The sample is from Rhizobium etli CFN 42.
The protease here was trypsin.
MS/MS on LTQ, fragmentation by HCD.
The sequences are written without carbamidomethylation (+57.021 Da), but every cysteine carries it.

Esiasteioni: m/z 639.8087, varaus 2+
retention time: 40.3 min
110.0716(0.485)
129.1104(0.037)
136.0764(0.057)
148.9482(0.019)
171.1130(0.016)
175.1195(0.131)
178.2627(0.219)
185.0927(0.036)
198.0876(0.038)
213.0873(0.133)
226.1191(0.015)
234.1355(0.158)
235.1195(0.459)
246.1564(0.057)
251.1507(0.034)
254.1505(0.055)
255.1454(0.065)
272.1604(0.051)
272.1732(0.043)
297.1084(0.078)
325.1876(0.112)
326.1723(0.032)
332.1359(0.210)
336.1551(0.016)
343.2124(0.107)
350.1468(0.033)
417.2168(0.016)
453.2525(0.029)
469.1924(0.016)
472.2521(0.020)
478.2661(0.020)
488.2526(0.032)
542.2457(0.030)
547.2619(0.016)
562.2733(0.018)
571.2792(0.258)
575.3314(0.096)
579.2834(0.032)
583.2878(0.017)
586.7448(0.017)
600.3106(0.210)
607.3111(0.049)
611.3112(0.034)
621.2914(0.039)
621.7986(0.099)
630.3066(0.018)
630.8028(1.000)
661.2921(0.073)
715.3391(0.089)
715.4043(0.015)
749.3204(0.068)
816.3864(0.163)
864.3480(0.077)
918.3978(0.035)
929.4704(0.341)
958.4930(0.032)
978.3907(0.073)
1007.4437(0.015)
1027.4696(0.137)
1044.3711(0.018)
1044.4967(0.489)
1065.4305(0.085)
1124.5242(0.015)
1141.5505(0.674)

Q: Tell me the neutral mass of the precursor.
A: Neutral mass = 2 × (m/z − 1.00728) = 1277.603 Da.

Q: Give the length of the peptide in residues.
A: Peptide length = 11 residues.

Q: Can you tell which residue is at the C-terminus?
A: It is arginine (R).

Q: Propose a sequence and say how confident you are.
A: HPDLTDQEAPR, 0.99

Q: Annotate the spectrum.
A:
110.0716 imm. H
175.1195 y1
185.0927 internal-PD-CO
213.0873 internal-PD
235.1195 b2
255.1454 y2-NH3
272.1732 y2
326.1723 internal-PDL
332.1359 b3-H2O
343.2124 y3
350.1468 b3
472.2521 y4
542.2457 internal-PDLTD
562.2733 y10-H2O^2
571.2792 y10^2
583.2878 y5-NH3
600.3106 y5
630.8028 precursor-H2O^2
661.2921 b6-H2O
715.3391 y6
816.3864 y7
918.3978 b8-H2O
929.4704 y8
1007.4437 b9
1027.4696 y9-NH3
1044.4967 y9
1124.5242 y10-NH3
1141.5505 y10

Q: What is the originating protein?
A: DNA helicase protein (RHE_PF00102, Q2JZJ1), residues 166 to 176.

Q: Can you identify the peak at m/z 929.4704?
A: m/z 929.4704 is assigned as y8, that is, the last 8 residues (LTDQEAPR), charge 1+.

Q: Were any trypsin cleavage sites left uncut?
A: None were missed.

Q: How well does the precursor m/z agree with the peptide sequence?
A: The error is +2.2 ppm, given a calculated m/z of 639.8073.